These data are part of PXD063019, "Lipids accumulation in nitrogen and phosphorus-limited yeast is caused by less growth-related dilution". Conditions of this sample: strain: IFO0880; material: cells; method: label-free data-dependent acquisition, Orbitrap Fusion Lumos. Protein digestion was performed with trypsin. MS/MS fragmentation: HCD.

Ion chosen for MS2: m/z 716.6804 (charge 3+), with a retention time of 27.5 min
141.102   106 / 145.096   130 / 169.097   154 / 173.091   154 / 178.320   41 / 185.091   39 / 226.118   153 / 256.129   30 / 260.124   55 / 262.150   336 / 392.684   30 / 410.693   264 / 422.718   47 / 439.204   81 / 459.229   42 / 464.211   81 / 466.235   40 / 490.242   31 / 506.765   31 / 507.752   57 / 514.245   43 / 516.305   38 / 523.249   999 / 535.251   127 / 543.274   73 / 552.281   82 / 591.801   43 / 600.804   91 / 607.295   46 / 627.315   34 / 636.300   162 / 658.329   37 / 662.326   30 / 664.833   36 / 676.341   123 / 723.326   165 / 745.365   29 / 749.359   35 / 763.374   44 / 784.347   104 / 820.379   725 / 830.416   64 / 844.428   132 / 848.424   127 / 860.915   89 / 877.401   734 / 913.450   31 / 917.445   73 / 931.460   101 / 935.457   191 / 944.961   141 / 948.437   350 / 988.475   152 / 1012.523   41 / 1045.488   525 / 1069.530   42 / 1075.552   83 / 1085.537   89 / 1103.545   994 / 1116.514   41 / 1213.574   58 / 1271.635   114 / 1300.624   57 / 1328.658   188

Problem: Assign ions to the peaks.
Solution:
262.150,y2+ +SR
464.211,y4+ +SD
535.251,y5+ +A
636.300,y6+ +T
723.326,y7+ +S
820.379,y8+ +P
410.693,y8++
877.401,y9+ +G
439.204,y9++
948.437,y10+ +A
1045.488,y11+ +P
523.249,y11++
1213.574,y13+ +PA
607.295,y13++
1300.624,y14+ +S
860.915,y18++
944.961,y20++ +PA
988.475,y21++ +S
173.091,b2+ +TA
260.124,b3+ +S
662.326,b7+
749.359,b8+ +S
848.424,b9+ +V
935.457,b10+ +S
1103.545,b12+ +PA
552.281,b12++
600.804,b13++ +P
1271.635,b14+ +A
1328.658,b15+ +G
664.833,b15++
514.245,y11-H2O++
830.416,b9-H2O+
917.445,b10-H2O+
459.229,b10-H2O++
507.752,b11-H2O++
1085.537,b12-H2O+
543.274,b12-H2O++
591.801,b13-H2O++
627.315,b14-H2O++
145.096,a2+
1075.552,a12+
141.102,internal PA-CO
169.097,internal PA
185.091,internal SP
226.118,internal PAG
256.129,internal ASP
490.242,internal PAPHS

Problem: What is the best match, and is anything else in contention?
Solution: TASPAPHSVSPAPAGPSTASDSR (prob. 99%)

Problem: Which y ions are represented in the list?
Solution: y2, y4, y5, y6, y7, y8, y9, y10, y11, y13, y14, y18, y20 and y21.

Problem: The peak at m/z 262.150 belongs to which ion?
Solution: You are looking at y2+ at m/z 262.150, which corresponds to the last 2 residues (SR), charge 1+.

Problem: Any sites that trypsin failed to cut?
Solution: No missed sites.